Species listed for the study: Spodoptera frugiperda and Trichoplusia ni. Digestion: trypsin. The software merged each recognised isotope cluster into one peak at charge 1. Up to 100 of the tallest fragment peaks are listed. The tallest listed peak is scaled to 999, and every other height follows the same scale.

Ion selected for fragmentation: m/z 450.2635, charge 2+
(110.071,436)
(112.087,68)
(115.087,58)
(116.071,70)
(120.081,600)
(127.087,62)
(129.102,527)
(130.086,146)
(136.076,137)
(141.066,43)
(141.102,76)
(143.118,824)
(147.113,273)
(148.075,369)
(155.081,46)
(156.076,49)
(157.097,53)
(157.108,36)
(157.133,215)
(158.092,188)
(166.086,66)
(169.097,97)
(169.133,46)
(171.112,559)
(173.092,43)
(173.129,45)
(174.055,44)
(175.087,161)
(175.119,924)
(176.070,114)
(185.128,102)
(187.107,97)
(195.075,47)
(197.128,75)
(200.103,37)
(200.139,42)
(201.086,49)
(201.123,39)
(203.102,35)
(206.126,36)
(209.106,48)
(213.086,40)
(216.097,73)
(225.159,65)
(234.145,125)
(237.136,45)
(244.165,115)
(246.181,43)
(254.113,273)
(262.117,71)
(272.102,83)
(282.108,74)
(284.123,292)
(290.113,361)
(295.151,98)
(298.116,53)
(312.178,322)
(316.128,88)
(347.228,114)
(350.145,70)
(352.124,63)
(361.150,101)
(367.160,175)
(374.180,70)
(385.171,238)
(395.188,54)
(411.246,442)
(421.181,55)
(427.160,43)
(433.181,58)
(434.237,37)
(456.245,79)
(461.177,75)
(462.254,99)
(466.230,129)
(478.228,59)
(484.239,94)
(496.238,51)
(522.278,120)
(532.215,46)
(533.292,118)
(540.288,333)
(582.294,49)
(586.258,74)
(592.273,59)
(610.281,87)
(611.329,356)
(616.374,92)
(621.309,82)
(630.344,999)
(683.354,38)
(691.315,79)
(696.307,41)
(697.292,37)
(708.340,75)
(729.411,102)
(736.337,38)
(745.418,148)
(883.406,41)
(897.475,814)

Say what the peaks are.
y1-H2O 129.102, y1-NH3 130.086, a2 143.118, y1 147.113, b2 171.112, y2 246.181, int(PAD) 284.123, y3 347.228, int(PADT) 385.171, y4 462.254, int(PADTV) 484.239, y5 533.292, y6 630.344, y7 729.411

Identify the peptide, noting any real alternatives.
GIVPADTVK
Reliability: 0.99
Not ruled out: none in contention

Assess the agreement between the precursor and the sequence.
From the calculated m/z, 450.2635, an error of +0.1 ppm follows.

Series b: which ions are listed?
b2.